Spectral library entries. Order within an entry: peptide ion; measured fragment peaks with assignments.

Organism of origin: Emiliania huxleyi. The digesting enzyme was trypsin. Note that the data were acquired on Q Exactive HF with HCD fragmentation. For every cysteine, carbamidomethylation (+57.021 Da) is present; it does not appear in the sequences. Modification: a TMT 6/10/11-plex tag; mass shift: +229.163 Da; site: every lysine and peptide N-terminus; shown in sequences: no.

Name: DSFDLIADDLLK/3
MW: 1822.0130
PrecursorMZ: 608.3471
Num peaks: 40
120.0812 19 imm. F
136.0760 6
141.0661 6
157.1339 4 int. IA-CO
159.0768 4 int. AD-CO
159.0920 13
173.1499 3
175.1192 3
183.1132 3
183.1495 4
185.1287 4 int. IA
186.1532 3
187.0717 11 int. AD
188.1599 3
199.1809 4
201.1237 7
229.1552 4
230.1706 45 tag ion
248.1812 14
298.1404 3
302.0987 12 int. ADD
331.2546 3
343.2547 4
345.1974 5 b1+
359.2501 4 y1-NH3+
375.2726 4
376.2762 100 y1+
432.2298 5 b2+
457.2977 5
488.3564 3
489.3605 73 y2+
572.3980 3
579.2986 5 b3+
602.4453 8 y3+
693.3214 3
694.3254 65 b4+
717.4712 3 y4+
731.3800 3
807.4095 39 b5+
920.4937 5 b6+
Certainty: 99%

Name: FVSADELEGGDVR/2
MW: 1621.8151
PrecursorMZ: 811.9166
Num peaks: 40
110.0717 3
112.0873 3 imm. R-NH3
115.0869 4
116.0709 4
120.0811 6 imm. F
136.0758 4
142.0977 8
158.0925 10 y1-NH3+
173.1498 6
175.1191 37 y1+
176.1598 6
186.1531 8
188.1598 9
213.0871 4
215.1393 4
229.1671 4
230.1704 100 tag ion
239.1503 4
247.1970 3
248.1809 7
257.1609 9 y2-NH3+
274.1874 86 y2+
315.2593 8
317.2022 6
343.2545 9
349.2437 14 a1+
376.2759 11
377.2388 24 b1+
414.2914 6
430.2866 4
448.3121 6 a2+
457.2971 5
476.3072 11 b2+
503.2582 5 y5+
548.3607 3
563.3391 5 b3+
643.3696 5
749.4034 12 b5+
874.4276 4 y8+
878.4462 8 b6+
Certainty: 99%